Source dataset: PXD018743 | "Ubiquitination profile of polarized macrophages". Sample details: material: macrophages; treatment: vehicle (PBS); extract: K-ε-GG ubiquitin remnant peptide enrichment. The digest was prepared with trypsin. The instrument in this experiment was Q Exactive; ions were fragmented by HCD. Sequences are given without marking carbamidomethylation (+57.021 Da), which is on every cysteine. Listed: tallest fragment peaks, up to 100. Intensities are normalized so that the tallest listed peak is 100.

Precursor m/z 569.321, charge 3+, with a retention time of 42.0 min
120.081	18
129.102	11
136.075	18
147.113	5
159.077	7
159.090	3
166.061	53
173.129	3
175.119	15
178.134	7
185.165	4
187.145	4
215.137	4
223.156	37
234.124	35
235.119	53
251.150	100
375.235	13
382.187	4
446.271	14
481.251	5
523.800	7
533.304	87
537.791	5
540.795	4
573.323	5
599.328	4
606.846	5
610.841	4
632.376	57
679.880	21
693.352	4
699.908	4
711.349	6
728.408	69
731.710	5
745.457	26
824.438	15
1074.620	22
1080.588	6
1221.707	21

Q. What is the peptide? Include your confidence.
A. LHPHFSK[GG]LVSATVR
Confidence: 0.99

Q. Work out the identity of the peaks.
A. imm F (120.08); internal SA (159.08); y1 (175.12); a2 (223.16); internal HP (235.12); b2 (251.15); y3 (375.24); internal PHF (382.19); y4 (446.27); b7(2+) (481.25); y5 (533.30); b8(2+) (537.79); y6 (632.38); y11(2+) (679.88); y12(2+) (728.41); y7 (745.46); internal PHFSK[GG]L (824.44); y9 (1074.62); y10 (1221.71)

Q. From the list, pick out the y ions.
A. y1, y3, y4, y5, y6, y7, y9, y10, y11 and y12.

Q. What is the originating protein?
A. Hexokinase-3 (Hk3, Q3TRM8), residues 872 to 885.